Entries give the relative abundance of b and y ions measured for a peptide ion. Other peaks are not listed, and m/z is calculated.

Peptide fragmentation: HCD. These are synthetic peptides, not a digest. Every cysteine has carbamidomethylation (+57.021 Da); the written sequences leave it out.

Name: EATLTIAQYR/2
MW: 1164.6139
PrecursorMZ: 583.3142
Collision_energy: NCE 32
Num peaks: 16
175.119 10 y1
201.087 14 b2
302.135 14 b3
325.685 1 y5^2
338.182 7 y2
376.208 1 y6^2
415.219 2 b4
432.751 1 y7^2
466.241 13 y3
516.266 1 b5
537.278 60 y4
650.362 55 y5
751.410 100 y6
864.494 26 y7
965.541 19 y8
1036.579 1 y9

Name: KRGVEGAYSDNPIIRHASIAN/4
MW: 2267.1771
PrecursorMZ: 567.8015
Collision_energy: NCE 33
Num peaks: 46
133.061 100 y1
204.098 37 y2
221.150 1 b4^2
285.203 3 b2
285.672 4 b5^2
314.182 4 b6^2
317.182 3 y3
349.701 19 b7^2
404.214 1 y4
425.542 1 b12^3
431.233 15 b8^2
441.293 5 b4
463.237 3 b13^3
474.749 7 b9^2
475.251 4 y5
524.271 4 y14^3
532.262 42 b10^2
552.965 7 b15^3
570.336 15 b5
589.283 66 b11^2
598.652 20 b16^3
603.341 8 y11^2
612.310 3 y6
622.331 26 b17^3
627.357 11 b6
637.810 10 b12^2
651.341 73 b18^3
660.855 3 y12^2
689.036 5 b19^3
694.352 6 b13^2
698.394 32 b7
704.371 14 y13^2
712.715 6 b20^3
750.894 4 b14^2
768.411 9 y7
785.902 12 y14^2
828.944 9 b15^2
861.458 7 b8
881.495 15 y8
897.474 5 b16^2
948.490 2 b9
976.508 6 b18^2
994.579 2 y9
1063.517 10 b10
1091.632 6 y10
1177.560 7 b11

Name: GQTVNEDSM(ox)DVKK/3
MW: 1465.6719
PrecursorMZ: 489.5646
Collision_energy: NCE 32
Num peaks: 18
147.113 49 y1
186.087 100 b2
275.208 33 y2
287.135 21 b3
318.673 3 y5^2
362.189 36 y6^2
374.276 22 y3
419.702 15 y7^2
484.224 16 y8^2
489.303 30 y4
541.245 96 y9^2
590.779 36 y10^2
636.339 18 y5
641.303 27 y11^2
723.371 43 y6
838.398 65 y7
967.440 24 y8
1081.483 65 y9

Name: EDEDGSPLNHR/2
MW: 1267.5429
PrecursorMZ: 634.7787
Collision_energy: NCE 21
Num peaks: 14
245.077 10 b2
312.178 12 y2
390.709 16 y7^2
426.221 14 y3
448.223 13 y8^2
489.146 17 b4
512.744 96 y9^2
570.257 46 y10^2
633.200 17 b6
636.358 100 y5
723.390 13 y6
780.411 42 y7
895.438 18 y8
1094.438 8 b10

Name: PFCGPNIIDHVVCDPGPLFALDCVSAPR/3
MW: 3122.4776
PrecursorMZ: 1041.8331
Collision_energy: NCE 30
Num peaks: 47
175.119 9 y1
245.128 51 b2
272.172 37 y2
343.209 17 y3
405.159 41 b3
430.241 30 y4
462.181 15 b4
529.309 11 y5
576.269 53 b10^2
625.803 34 b11^2
673.350 22 y12^2
675.337 22 b12^2
689.340 73 y6
750.387 73 y14^2
755.352 8 b13^2
786.360 19 b7
804.367 63 y7
812.866 62 b14^2
889.903 16 b16^2
899.444 13 b8
917.451 63 y8
938.429 6 b17^2
988.488 98 y9
994.971 11 b18^2
1014.471 24 b9
1055.514 14 y19^2
1068.506 5 b19^2
1135.556 78 y10
1151.530 16 b10
1169.570 5 y21^2
1218.080 5 b22^2
1248.641 11 y11
1250.599 17 b11
1331.659 13 y24^2
1345.693 42 y12
1349.667 17 b12
1360.170 12 y25^2
1402.715 24 y13
1440.186 14 y26^2
1499.767 100 y14
1509.698 7 b13
1513.720 7 y27^2
1614.794 8 y15
1624.725 36 b14
1774.825 12 y16
1778.799 8 b16
1873.894 13 y17

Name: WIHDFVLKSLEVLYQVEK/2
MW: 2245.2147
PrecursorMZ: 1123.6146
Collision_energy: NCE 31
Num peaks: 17
147.113 10 y1
276.155 11 y2
375.224 19 y3
437.230 24 b3
552.257 22 b4
666.346 23 y5
699.325 22 b5
779.430 12 y6
798.393 46 b6
911.477 50 b7
974.033 100 y16^2
1007.541 13 y8
1039.572 14 b8
1207.657 22 y10
1335.752 14 y11
1448.836 23 y12
1694.973 18 y14

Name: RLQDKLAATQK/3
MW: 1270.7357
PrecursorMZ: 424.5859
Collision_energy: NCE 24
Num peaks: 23
147.113 14 y1
270.192 6 b2
275.171 4 y2
316.192 16 y6^2
321.190 7 b5^2
376.219 9 y3
377.732 53 b6^2
380.240 13 y7^2
398.251 19 b3
413.251 23 b7^2
437.753 1 y8^2
447.256 31 y4
448.769 6 b8^2
499.293 7 b9^2
513.278 46 b4
518.293 100 y5
558.325 1 y10^2
563.322 13 b10^2
631.377 40 y6
641.373 46 b5
754.457 2 b6
759.472 1 y7
825.494 1 b7

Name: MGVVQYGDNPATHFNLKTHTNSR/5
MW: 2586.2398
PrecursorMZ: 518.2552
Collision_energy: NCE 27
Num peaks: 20
175.119 5 y1
189.069 9 b2
288.138 35 b3
387.206 27 b4
452.237 5 y11^3
485.920 10 y12^3
509.599 11 y13^3
515.265 33 b5
541.950 100 y14^3
579.964 35 y15^3
618.306 24 y16^3
637.314 69 y17^3
677.852 17 y11^2
691.668 37 y18^3
704.342 6 b19^3
715.348 11 y6
728.376 27 y12^2
763.895 8 y13^2
812.421 14 y14^2
850.376 6 b8

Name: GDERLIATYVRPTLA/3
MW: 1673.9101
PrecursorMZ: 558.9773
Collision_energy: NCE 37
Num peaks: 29
173.056 5 b2
203.139 12 y2
229.603 1 b4^2
286.145 9 b5^2
302.098 1 b3
304.187 1 y3
342.687 2 b6^2
378.206 1 b7^2
401.239 18 y4
410.240 1 y7^2
428.730 2 b8^2
458.199 37 b4
557.341 38 y5
571.283 44 b5
637.846 23 b11^2
656.409 100 y6
684.367 37 b6
686.373 6 b12^2
687.417 2 y12^2
736.896 29 b13^2
751.938 4 y13^2
755.405 37 b7
793.438 5 b14^2
819.472 64 y7
856.452 19 b8
920.520 38 y8
991.557 23 y9
1019.516 8 b9
1118.584 2 b10

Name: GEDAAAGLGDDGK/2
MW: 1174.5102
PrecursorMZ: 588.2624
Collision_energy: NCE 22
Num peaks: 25
187.071 28 b2
204.134 6 y2
302.098 31 b3
319.161 6 y3
373.135 29 b4
402.198 1 y9^2
434.188 5 y4
437.717 1 y10^2
444.173 41 b5
491.210 43 y5
495.230 9 y11^2
515.210 40 b6
559.752 1 y12^2
572.231 8 b7
604.294 15 y6
661.315 100 y7
685.315 17 b8
732.352 90 y8
742.337 3 b9
803.389 53 y9
857.364 2 b10
874.427 15 y10
972.391 2 b11
989.453 24 y11
1029.412 1 b12

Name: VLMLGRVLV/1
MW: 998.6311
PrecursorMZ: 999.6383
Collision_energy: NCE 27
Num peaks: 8
213.160 9 b2
344.200 18 b3
457.284 9 b4
656.445 9 y6
670.407 62 b6
769.475 27 b7
882.559 61 b8
900.570 100 y8